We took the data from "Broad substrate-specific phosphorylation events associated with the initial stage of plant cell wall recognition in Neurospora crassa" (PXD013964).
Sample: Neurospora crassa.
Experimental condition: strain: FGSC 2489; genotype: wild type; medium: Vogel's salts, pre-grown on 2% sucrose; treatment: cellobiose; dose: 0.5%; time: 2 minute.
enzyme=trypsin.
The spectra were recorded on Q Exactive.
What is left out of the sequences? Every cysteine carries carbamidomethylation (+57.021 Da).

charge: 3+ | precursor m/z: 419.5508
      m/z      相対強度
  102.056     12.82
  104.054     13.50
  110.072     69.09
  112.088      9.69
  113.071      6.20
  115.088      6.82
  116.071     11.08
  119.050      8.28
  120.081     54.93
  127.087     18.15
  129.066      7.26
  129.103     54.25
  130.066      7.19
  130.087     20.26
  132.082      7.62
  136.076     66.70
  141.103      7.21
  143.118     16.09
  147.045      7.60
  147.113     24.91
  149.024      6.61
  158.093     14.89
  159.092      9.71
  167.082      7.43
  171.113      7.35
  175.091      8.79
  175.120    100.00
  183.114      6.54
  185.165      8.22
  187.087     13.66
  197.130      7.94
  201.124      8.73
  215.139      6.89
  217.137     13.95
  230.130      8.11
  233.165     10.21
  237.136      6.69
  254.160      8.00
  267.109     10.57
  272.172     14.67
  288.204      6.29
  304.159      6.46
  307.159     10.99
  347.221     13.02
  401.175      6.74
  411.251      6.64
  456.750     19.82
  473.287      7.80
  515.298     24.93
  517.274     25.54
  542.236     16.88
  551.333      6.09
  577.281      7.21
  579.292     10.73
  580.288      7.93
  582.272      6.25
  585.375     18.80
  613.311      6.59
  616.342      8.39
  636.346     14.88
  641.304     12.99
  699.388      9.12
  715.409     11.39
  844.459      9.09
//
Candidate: AGFHEVVVNER - 99%
Formula: C55H85N17O17
Calculated monoisotopic mass: 1255.6309 Da
Share of listed intensity explained: 38%
Bonds covered: 7 of 10
Protein match: Isopenicillin N synthase-like Fe(2+) 2OG dioxygenase domain-containing protein (NCU07539, Q7S309)
Precursor neutral mass: 1255.631 Da
Annotation: y1 175.120 | y2 304.159 | y4 517.274 | y5 616.342 | y6 715.409 | y7 844.459 | b2 129.066 | b5 542.236 | b6 641.304 | y1-17 158.093 | y3-17 401.175 | a6 613.311 | E immonium 102.056 | H immonium 110.072 | R-17 immonium 112.088 | F immonium 120.081